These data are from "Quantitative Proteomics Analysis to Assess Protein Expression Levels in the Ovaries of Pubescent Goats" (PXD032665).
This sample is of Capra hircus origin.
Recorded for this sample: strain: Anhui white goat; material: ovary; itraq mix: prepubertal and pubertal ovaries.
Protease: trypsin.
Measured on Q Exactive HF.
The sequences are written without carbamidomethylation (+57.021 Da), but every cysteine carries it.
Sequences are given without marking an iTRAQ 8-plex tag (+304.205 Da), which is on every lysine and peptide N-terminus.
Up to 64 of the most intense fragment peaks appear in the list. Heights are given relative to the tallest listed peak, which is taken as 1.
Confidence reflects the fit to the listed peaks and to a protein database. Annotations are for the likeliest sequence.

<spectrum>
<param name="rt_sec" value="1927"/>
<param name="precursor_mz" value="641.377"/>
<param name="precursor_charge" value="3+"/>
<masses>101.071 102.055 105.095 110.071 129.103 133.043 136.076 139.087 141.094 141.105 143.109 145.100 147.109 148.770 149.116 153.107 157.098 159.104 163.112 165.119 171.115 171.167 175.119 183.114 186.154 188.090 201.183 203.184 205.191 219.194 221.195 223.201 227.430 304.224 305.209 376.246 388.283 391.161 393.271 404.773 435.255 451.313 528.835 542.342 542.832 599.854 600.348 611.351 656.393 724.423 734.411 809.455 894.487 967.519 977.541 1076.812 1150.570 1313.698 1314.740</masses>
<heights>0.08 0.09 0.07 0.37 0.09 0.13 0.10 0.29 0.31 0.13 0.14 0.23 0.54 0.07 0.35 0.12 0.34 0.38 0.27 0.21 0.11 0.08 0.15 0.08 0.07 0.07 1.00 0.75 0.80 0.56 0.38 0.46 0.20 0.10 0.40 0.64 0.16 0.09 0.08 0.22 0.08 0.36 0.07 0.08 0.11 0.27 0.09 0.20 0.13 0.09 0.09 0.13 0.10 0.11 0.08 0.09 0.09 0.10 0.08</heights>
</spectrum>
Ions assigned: 376.246 = b1; 305.209 = cleaved tag; 451.313 = y1; 599.854 = b5(2+); 404.773 = b2(2+); 611.351 = y2; 656.393 = b6(2+); 133.043 = imm C(cam); 967.519 = y5; 542.832 = b4(2+); 724.423 = y3; 102.055 = imm E
Match: AKFENLCK
How sure: 0.99
Chemical formula: C65[13C]21H144N21[15N]3O22S | Share of listed intensity explained: 21% | Measured neutral mass: 1921.109 Da | Order not shown by the fragments: none